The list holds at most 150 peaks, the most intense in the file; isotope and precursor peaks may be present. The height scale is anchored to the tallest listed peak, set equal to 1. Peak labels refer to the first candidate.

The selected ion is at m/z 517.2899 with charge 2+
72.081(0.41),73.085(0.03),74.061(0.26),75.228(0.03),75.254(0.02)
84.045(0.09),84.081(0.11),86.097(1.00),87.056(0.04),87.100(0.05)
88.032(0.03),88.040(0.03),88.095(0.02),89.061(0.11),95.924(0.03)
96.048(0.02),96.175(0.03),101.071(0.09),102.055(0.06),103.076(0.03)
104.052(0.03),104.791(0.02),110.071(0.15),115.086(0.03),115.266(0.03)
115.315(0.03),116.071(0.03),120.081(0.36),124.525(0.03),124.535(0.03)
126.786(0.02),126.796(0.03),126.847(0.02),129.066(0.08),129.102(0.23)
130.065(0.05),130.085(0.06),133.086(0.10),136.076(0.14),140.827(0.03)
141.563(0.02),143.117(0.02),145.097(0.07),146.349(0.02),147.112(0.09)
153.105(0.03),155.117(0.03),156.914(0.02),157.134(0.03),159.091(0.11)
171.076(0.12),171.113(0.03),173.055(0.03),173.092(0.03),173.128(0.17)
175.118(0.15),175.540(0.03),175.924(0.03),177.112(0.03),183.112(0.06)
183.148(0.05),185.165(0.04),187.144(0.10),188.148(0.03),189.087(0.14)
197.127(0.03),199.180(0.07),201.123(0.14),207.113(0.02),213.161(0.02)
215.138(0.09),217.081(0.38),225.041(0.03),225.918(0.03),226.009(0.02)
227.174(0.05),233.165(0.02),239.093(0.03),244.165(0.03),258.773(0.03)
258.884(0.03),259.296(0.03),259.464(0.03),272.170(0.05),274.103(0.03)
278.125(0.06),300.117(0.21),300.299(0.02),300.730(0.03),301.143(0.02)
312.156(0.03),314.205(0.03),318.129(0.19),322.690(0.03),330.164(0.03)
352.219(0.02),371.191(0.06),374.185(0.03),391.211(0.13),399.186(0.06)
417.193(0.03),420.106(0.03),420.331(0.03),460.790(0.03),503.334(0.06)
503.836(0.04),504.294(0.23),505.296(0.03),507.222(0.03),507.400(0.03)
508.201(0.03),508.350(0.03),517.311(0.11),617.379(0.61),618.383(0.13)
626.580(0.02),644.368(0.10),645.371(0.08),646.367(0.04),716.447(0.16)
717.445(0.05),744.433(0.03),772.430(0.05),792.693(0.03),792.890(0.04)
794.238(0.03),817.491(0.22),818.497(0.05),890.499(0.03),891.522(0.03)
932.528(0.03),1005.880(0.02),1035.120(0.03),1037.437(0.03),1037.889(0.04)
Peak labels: y1 +R at 175.12; y2 +C at 278.13; y3 +L at 391.21; y4 +I at 504.29; y5 +L at 617.38; y6 +V at 716.45; y7 +T at 817.49; y8 +D at 932.53; b2 +TD at 217.08; b3 +T at 318.13; b4 +V at 417.19; y3-NH3 at 374.19; b3-H2O at 300.12; b4-H2O at 399.19; a1 at 74.06; a2 at 189.09; internal TV-CO at 173.13; internal TV-H2O at 183.11; internal VL-CO at 185.17; internal LI-CO at 199.18; internal TV at 201.12; internal VL at 213.16; internal LI at 227.17; internal TVL at 314.21; V immonium at 72.08; L/I immonium at 86.10; D immonium at 88.04; V immonium iso1 at 73.09; L/I immonium iso1 at 87.10; y4 iso1 at 505.30; y5 iso1 at 618.38; y6 iso1 at 717.45; y7 iso1 at 818.50
Candidates:
1) TDTVLILCR	firm, 99%
Modified residues: none
Formula: C44H80N12O14S
Explained intensity: 52%
Backbone bonds with an ion: 8 of 8
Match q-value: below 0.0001
Source protein: Calcyclin-binding protein (CACYBP, Q9HB71)
Protein positions: 147-155
Precursor neutral mass: 1032.565 Da
Order not shown by the fragments: none

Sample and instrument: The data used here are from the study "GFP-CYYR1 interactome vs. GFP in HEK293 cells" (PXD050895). The sample is from Homo sapiens. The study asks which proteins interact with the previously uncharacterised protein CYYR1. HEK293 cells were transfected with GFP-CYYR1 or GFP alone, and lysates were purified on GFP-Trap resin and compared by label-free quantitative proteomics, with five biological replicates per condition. Recorded for this sample: strain: HEK293; material: cell lysate; extract: GFP-Trap affinity pull-down. Proteins were digested with trypsin. Instrument: Q Exactive HF-X (fragmentation by HCD).